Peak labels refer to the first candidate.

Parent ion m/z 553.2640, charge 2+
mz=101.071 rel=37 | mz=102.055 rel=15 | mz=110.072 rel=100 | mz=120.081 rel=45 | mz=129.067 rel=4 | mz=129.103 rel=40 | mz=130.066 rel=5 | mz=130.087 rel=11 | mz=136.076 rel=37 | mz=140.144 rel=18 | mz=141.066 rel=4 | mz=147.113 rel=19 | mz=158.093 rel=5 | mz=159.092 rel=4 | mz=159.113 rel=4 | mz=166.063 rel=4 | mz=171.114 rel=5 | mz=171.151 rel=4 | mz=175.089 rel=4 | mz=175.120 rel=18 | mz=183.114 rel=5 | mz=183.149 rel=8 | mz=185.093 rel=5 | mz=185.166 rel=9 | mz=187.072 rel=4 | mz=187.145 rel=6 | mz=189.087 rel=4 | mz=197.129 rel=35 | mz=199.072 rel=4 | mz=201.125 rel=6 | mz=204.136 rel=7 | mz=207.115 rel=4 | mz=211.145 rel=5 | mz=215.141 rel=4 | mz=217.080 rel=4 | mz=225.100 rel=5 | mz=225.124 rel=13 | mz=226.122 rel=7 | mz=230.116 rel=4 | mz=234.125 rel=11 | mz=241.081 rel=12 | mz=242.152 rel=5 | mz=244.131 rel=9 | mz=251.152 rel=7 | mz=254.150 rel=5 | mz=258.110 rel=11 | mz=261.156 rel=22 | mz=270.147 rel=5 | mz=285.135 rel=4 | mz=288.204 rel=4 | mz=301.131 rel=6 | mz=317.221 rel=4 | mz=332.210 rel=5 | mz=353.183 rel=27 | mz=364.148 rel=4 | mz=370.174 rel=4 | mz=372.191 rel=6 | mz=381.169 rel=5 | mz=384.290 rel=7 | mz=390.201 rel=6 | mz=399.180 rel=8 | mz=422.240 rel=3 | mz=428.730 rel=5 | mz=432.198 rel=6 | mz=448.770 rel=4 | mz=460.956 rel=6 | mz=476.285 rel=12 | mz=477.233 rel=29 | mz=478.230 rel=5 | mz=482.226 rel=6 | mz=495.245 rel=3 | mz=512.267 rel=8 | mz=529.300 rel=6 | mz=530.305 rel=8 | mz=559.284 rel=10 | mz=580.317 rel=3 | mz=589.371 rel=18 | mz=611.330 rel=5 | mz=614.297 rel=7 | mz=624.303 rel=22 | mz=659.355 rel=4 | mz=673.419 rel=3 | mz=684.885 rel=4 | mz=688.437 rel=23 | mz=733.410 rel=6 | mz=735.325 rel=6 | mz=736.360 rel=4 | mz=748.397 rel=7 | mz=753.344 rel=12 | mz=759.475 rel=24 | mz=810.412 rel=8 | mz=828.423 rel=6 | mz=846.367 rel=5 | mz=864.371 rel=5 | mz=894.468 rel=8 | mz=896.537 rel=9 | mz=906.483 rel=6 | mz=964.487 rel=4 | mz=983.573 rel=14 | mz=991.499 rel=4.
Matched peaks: y1 +K at 147.11; y2 +N at 261.16; y3 +E at 390.20; y4 +S at 477.23; y5 +F at 624.30; y6 +E at 753.34; b2 +[Gln->pyro-Glu]-QL at 225.12; b3 +Q at 353.18; b4 +E at 482.23; y1-18 at 129.10; y1-17 at 130.09; y2-17 at 244.13; y3-18 at 372.19; y4-18^2 at 230.12; y7-17 at 864.37; y7-18^2 at 432.20; b2-18 at 207.12; a2 at 197.13; Q immonium at 101.07; E immonium at 102.06; F immonium at 120.08
Assignment: [Gln->pyro-Glu]-QLQEFSENK (confidence 99%)
Modified residues: cyclisation to pyroglutamate on the N-terminus
Molecular formula: C48H72N12O18
Monoisotopic mass: 1104.5088 Da
Error: +4.2 ppm
Matched intensity: 36%
Cleavages seen: 7 of 8
Observed mass: 1104.513 Da
Stretches of unproven order: Q1-L2
Likely interfering peptide: NFHLVHPSANISHAVLSTIR [z=4] - y1 at 175.12; y2 at 288.20; b3 at 399.18; y4 at 476.29; b4 at 512.27; y5 at 589.37; b5 at 611.33; y6 at 688.44; y7 at 759.48; y8 at 896.54; y9 at 983.57

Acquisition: Derived from Saccharomyces cerevisiae. Sample conditions: material: mitochondria; genotype: wild type; method: Orbitrap Exploris 480, DDA positive mode. Digestion was done with trypsin. Fragmented by HCD.